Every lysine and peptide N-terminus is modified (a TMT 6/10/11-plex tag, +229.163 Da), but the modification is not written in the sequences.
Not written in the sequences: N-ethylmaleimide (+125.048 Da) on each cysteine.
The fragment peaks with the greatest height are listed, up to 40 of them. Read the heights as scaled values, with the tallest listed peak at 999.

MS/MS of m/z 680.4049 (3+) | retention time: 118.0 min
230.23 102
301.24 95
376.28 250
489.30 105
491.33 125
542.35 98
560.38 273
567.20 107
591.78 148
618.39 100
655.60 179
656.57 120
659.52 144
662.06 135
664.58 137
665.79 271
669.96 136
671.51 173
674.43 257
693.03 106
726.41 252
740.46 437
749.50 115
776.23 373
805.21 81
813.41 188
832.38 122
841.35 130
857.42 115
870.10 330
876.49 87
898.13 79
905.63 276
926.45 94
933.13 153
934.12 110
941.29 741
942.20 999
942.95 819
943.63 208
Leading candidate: ALQLGTLFSPAEALK + a sodium ion in place of a proton (+21.982 Da) (site open), probability 90%
Protein match: Enoyl-CoA delta isomerase 1, mitochondrial (Eci1, P42125) | Observed mass: 2038.193 Da
Ion assignments:
m/z 301.24: b1
m/z 376.28: y1
m/z 489.30: y2
m/z 542.35: b3
m/z 560.38: y3
m/z 655.60: b4 or y10-H2O++
m/z 664.58: y10++
m/z 674.43: precursor-H2O+++
m/z 693.03: y11++
m/z 740.46: b12++
m/z 749.50: y12++
m/z 776.23: b13++
m/z 813.41: b6 or y13++
m/z 832.38: b14++
m/z 870.10: y14++
m/z 926.45: b7

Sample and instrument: Sample source (organism): Mus musculus. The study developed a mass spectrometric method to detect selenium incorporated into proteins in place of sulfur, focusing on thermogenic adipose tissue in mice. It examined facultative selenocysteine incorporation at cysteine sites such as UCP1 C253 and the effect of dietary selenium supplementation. The protein sample was treated with trypsin for digestion. Spectra were acquired by CID fragmentation; the instrument was LTQ Orbitrap Velos. Low-resolution MS/MS; allow 0.5 m/z on fragment masses.